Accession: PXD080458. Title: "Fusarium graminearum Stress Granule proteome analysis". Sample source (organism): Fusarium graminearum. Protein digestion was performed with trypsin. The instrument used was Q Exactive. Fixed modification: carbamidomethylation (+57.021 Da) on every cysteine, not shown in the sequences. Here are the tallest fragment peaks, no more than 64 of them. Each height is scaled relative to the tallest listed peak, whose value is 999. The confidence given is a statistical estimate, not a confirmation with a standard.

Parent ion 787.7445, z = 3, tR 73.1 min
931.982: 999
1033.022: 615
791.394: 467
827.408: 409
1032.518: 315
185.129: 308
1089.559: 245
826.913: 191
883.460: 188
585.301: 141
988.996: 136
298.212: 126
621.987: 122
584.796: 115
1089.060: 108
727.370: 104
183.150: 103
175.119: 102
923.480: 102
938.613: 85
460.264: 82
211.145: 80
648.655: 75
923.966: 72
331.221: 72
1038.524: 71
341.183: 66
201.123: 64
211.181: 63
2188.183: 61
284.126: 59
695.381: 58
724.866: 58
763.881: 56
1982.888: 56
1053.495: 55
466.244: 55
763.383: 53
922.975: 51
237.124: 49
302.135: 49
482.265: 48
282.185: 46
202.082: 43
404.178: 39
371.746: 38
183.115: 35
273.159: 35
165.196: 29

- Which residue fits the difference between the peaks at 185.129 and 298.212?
  Difference 113.083, in line with leucine or isoleucine (L/I) (residue mass 113.084).

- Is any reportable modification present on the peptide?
  Nope.

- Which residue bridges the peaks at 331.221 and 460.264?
  The match is glutamate (E): gap 129.043, residue mass 129.043.

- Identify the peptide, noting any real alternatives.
  ALLSNPLAGALGDVFNSFNERR
How sure: high, 90%

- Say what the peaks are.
  175.119 y1, 183.115 int LS-18, 183.150 int PL-28, 185.129 b2, 201.123 int LS, 202.082 int SN, 211.145 int PL, 298.212 b3, 331.221 y2, 460.264 y3, 482.265 b5-17, 584.796 y9^2, 585.301 y9^2 M+1, 727.370 y12^2, 791.394 y14^2, 826.913 y15^2, 883.460 y16^2, 922.975 y17-18^2, 923.480 y17-18^2 M+1, 931.982 y17^2, 988.996 y18^2, 1032.518 y19^2, 1033.022 y19^2 M+1, 1089.060 y20^2, 1089.559 y20^2 M+1

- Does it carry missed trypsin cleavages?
  Yes, 1; the enzyme did not cut after R21.

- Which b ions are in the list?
  b2 and b3.

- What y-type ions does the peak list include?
  y1, y2, y3, y9, y12, y14, y15, y16, y17, y18, y19 and y20.